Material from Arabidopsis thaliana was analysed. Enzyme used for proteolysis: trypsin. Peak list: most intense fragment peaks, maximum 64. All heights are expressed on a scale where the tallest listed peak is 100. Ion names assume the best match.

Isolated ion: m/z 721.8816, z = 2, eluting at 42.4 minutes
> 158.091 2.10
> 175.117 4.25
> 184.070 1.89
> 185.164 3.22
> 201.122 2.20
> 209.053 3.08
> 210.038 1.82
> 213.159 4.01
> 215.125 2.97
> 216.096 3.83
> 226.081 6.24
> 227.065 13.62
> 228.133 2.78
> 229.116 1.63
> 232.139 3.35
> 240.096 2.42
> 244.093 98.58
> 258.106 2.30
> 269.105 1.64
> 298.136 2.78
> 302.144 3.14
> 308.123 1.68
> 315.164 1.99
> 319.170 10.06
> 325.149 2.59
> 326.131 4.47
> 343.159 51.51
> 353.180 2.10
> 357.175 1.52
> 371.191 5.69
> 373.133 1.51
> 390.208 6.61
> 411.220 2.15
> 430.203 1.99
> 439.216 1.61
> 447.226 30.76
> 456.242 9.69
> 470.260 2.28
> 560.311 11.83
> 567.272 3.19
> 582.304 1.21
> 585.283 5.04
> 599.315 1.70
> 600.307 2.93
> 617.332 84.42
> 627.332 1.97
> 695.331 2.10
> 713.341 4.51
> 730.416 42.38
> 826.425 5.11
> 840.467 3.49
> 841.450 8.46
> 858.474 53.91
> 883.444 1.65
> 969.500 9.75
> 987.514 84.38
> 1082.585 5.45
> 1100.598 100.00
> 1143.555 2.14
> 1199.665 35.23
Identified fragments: 175.117 = y1 +R, 232.139 = y2 +G, 319.170 = y3 +S, 390.208 = y4 +A, 447.226 = y5 +G, 560.311 = y6 +L, 617.332 = y7 +G, 730.416 = y8 +L, 858.474 = y9 +Q, 987.514 = y10 +E, 1100.598 = y11 +L, 1199.665 = y12 +V, 244.093 = b2 +DQ, 343.159 = b3 +V, 456.242 = b4 +L, 585.283 = b5 +E, 713.341 = b6 +Q, 826.425 = b7 +L, 883.444 = b8 +G, 158.091 = y1-NH3, 302.144 = y3-NH3, 430.203 = y5-NH3, 600.307 = y7-NH3, 840.467 = y9-H2O, 841.450 = y9-NH3, 969.500 = y10-H2O, 1082.585 = y11-H2O, 226.081 = b2-H2O, 227.065 = b2-NH3, 325.149 = b3-H2O, 326.131 = b3-NH3, 439.216 = b4-NH3, 567.272 = b5-H2O, 695.331 = b6-H2O, 216.096 = a2, 315.164 = a3, 185.164 = int VL-CO, 213.159 = int VL, 228.133 = int QV, 240.096 = int EQ-H2O, 258.106 = int EQ, 353.180 = int LEQ-H2O, 371.191 = int LEQ, 470.260 = int QVLE
Proposed peptide: DQVLEQLGLGASGR (very high)
Mass error: -2.7 ppm
Matched intensity: 96%
Bond coverage: 12 of 13
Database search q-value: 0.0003
Neutral mass: 1441.749 Da